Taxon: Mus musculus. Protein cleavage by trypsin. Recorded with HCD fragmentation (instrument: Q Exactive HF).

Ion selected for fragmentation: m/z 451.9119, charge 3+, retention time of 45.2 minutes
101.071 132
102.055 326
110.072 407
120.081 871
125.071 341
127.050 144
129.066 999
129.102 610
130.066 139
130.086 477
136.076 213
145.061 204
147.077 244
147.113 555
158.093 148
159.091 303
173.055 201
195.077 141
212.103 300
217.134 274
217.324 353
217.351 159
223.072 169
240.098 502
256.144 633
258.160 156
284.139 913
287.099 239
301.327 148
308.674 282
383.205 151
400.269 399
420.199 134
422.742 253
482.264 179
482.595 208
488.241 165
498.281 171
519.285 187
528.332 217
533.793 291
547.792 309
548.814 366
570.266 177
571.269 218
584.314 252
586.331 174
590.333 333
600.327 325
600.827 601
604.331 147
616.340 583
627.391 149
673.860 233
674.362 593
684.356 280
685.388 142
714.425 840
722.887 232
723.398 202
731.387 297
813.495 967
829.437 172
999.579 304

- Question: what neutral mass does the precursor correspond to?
  1352.714 Da, calculated as (m/z − 1.00728) × 3.

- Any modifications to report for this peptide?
  No modifications to list.

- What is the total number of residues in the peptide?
  Length: 11 residues.

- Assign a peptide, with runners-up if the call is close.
  #1 EQPWVSVQPRK, almost certain, 99%

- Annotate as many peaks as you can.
  101.07 [Imm-Q] | 102.06 [a1] | 129.10 [y1-H2O] | 130.09 [y1-NH3] | 147.11 [y1] | 159.09 [Imm-W] | 240.10 [b2-H2O] | 383.21 [int(PWV)] | 400.27 [y3] | 528.33 [y4] | 548.81 [y9 2+] | 604.33 [y10-NH3 2+] | 627.39 [y5] | 714.43 [y6] | 813.50 [y7] | 999.58 [y8]

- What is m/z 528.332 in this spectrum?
  The signal at m/z 528.332 corresponds to y4, namely the last 4 residues (QPRK), charge 1+.